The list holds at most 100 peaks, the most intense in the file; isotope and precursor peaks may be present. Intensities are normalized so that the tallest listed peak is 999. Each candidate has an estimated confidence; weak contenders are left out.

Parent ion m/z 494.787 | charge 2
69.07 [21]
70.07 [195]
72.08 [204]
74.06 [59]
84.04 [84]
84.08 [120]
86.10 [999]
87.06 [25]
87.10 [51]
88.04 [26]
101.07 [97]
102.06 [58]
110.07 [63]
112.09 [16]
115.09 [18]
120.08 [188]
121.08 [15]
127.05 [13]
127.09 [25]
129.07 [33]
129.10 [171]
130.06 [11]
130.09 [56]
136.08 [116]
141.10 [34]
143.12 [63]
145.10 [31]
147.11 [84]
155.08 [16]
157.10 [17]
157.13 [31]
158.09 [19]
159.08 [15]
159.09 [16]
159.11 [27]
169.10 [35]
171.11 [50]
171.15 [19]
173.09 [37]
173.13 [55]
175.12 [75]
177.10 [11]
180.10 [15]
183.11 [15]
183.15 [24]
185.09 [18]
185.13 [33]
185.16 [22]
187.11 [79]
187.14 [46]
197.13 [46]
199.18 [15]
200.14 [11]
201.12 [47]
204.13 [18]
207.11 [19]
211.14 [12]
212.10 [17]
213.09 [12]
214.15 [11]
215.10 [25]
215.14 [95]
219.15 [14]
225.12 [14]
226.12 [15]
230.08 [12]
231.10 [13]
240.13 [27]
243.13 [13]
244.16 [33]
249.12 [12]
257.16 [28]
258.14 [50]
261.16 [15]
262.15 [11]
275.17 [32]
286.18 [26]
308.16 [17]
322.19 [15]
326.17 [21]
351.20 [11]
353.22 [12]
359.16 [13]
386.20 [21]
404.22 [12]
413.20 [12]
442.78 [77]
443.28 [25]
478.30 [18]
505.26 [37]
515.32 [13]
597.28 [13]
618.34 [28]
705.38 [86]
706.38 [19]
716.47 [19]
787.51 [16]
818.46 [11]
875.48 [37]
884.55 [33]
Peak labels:
147.11: y1 +K
275.17: y2 +Q
404.22: y3 +E
505.26: y4 +T
618.34: y5 +L
705.38: y6 +S
818.46: y7 +I
875.48: y8 +G
171.11: b2 +LG
129.10: y1-H2O
130.09: y1-NH3
257.16: y2-H2O
258.14: y2-NH3
386.20: y3-H2O
353.22: b4-H2O
143.12: a2
74.06: imm T
84.04: imm E-H2O
84.08: imm K-NH3
86.10: imm L/I
101.07: imm Q
102.06: imm E
87.10: imm L/I iso1
706.38: y6 iso1
Ranking:
  LGISLTEQK - confident, 99%
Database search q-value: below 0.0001
Precursor neutral mass: 987.559 Da

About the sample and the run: The sample was sourced from Phaeodactylum tricornutum. Proteins were proteolysed with trypsin. Which instrument? Q Exactive Plus.